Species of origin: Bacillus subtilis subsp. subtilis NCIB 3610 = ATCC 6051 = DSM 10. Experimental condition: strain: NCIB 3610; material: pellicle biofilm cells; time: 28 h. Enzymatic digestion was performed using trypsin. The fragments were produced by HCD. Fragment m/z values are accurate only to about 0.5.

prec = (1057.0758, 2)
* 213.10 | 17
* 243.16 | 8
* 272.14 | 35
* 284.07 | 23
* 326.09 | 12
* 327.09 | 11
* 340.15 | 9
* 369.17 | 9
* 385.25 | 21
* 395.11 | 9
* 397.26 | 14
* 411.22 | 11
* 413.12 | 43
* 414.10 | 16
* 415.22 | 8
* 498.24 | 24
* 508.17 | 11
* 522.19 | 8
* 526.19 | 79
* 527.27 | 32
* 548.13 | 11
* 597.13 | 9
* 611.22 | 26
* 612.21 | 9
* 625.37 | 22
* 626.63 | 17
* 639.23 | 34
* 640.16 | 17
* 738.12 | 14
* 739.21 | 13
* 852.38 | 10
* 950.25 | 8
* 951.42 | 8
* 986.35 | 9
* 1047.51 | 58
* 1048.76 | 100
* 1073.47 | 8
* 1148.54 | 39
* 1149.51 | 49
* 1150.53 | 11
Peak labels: y2+ +PR at 272.14, y3+ +L at 385.25, y4+ +Y at 548.13, y9+ at 1047.51, y10+ +T at 1148.54, y13++ +VNL at 738.12, b3+ +LPD at 326.09, b4+ +A at 397.26, b5+ +E at 526.19, b6+ +I at 639.23, b8+ +VN at 852.38, b5-H2O+ at 508.17, a4+ at 369.17, a5+ at 498.24, a6+ at 611.22, b5+ isotope at 527.27, b6+ isotope at 640.16
First choice: LPDAEIVNLTPGTMLYLPR
Certainty: 0.99
Modified residues: none; Monoisotopic mass: 2112.1289 Da; Matched intensity: 51%; Order not fixed by the main ion series: L1-D3, V7-N8, P11-L15, P18-R19